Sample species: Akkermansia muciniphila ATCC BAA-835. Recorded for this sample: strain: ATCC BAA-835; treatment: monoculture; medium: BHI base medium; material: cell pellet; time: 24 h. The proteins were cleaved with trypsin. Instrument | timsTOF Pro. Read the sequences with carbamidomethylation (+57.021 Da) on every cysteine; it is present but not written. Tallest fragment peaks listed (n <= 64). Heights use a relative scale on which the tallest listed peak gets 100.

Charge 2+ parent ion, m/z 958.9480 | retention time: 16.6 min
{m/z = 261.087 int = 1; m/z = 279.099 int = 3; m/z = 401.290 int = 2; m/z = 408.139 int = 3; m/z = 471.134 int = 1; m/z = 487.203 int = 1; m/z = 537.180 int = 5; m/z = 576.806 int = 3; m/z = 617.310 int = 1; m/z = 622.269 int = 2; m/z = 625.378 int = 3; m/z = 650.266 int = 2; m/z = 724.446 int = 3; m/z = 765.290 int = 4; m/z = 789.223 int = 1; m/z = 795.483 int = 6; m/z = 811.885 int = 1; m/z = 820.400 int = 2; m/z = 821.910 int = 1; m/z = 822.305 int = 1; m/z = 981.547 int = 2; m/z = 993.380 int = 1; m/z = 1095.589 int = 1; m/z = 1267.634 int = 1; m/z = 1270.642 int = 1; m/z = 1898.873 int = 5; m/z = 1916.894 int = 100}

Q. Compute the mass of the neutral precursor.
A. 1915.881 Da. Working: subtract the proton mass 1.00728 from the m/z, then multiply by 2.

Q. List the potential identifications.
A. YDEELDGNGEAVSHLLR - 99%

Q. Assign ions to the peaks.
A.
401.290  y3
625.378  y5
724.446  y6
795.483  y7
981.547  y9
1095.589  y10
576.806  y11++
1267.634  y12
279.099  b2
408.139  b3
537.180  b4
650.266  b5
765.290  b6
822.305  b7
993.380  b9
261.087  b2-H2O
622.269  a5
1916.894  precursor
487.203  int DEEL

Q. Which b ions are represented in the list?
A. b2, b3, b4, b5, b6, b7 and b9.